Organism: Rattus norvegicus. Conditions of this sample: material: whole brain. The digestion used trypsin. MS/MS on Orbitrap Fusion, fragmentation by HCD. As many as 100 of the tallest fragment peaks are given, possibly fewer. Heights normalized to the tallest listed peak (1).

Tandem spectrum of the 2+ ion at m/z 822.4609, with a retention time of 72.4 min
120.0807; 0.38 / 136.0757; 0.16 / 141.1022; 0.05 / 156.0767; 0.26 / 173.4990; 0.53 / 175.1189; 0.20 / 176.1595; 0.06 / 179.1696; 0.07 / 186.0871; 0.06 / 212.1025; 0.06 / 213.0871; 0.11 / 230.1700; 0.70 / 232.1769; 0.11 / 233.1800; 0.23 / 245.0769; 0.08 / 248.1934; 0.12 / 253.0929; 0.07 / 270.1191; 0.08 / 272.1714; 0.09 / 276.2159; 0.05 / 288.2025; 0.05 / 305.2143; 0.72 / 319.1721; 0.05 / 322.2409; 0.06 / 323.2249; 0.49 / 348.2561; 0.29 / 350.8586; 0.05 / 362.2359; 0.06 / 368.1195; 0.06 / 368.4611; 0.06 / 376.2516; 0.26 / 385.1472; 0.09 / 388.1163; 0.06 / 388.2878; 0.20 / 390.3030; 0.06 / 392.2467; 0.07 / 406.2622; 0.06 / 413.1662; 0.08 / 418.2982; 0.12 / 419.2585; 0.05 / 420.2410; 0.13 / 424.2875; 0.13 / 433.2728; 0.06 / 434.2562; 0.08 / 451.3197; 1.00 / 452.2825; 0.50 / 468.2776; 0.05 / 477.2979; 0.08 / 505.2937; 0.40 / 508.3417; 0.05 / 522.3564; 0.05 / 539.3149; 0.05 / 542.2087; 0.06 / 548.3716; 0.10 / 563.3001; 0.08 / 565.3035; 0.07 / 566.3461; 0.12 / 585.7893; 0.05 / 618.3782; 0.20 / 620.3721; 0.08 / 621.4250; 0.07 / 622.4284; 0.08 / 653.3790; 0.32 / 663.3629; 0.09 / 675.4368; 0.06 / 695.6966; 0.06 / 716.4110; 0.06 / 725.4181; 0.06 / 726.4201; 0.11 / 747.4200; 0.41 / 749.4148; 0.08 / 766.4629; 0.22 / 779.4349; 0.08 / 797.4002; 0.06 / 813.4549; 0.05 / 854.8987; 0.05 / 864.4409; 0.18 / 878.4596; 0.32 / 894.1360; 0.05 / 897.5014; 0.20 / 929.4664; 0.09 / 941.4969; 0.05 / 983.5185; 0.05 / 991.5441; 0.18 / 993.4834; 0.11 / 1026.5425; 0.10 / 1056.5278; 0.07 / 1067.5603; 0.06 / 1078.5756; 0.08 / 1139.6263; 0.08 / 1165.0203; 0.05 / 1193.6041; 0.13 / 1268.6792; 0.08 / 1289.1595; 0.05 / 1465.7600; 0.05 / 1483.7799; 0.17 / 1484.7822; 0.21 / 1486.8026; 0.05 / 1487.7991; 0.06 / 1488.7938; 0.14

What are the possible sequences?
(tmtpro)-AELEMLSDK(tmtpro)
Match probability: 99%

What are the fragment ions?
305.21 is intact tag; 348.26 is a1; 376.25 is b1; 451.32 is y1; 477.30 is a2; 505.29 is b2; 566.35 is y2; 618.38 is b3; 653.38 is y3; 747.42 is b4; 766.46 is y4; 813.45 is parent-H2O++; 878.46 is b5; 897.50 is y5; 991.54 is b6; 1026.54 is y6; 1078.58 is b7; 1139.63 is y7; 1193.60 is b8; 1268.68 is y8

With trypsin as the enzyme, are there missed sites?
Count: 0.